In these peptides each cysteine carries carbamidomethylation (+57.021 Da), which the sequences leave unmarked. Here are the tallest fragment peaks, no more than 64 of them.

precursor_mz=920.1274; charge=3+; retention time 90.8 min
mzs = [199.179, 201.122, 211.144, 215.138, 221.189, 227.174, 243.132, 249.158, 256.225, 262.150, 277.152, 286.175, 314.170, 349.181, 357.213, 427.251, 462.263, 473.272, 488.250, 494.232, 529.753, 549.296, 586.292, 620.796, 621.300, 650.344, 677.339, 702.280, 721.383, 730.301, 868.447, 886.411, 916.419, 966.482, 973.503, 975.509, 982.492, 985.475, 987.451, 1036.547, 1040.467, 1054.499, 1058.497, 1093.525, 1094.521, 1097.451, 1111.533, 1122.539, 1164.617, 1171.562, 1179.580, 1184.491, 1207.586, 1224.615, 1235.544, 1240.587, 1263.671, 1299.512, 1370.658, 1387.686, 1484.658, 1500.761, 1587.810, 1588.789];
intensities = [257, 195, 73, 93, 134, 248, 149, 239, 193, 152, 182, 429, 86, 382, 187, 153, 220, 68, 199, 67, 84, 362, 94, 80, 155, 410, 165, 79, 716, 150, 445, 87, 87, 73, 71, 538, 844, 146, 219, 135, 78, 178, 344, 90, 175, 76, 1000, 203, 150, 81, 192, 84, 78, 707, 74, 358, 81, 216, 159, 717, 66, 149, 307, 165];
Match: SVVAGGGCVEAALSIYLENFATSLSSR
Certainty: 0.99
Lower-ranked matches: none
Modified residues: only the fixed ones
Theoretical neutral mass: 2757.3643 Da
Error: -1.4 ppm
Bonds covered: 18 of 26
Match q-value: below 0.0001
Organism: Nasonia vitripennis
Residues whose order the peaks leave open: S1-V3, G5-E10, S26-R27
Fragment annotation: y10 (1111.53), y9 (982.49), y12 (1387.69), y7 (721.38), y11 (1224.62), y8 (868.45), b3 (286.18), y6 (650.34), y3 (349.18), y5 (549.30), b14-H2O (1240.59), b12 (1058.50), internal-IY-CO (249.16), y4 (462.26), b11 (987.45), internal-LS (201.12), b4 (357.21), internal-IY (277.15), y12-NH3 (1370.66), y2 (262.15), internal-LE (243.13), y13 (1500.76), internal-LE-CO (215.14), y10-H2O (1093.53), b10 (916.42), b13 (1171.56), y11-NH3 (1207.59), b12-H2O (1040.47)

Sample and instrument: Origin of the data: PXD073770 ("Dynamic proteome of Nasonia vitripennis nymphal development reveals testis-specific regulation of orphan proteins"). The specimen is from Nasonia vitripennis. The digesting enzyme was trypsin. Instrument = Q Exactive HF.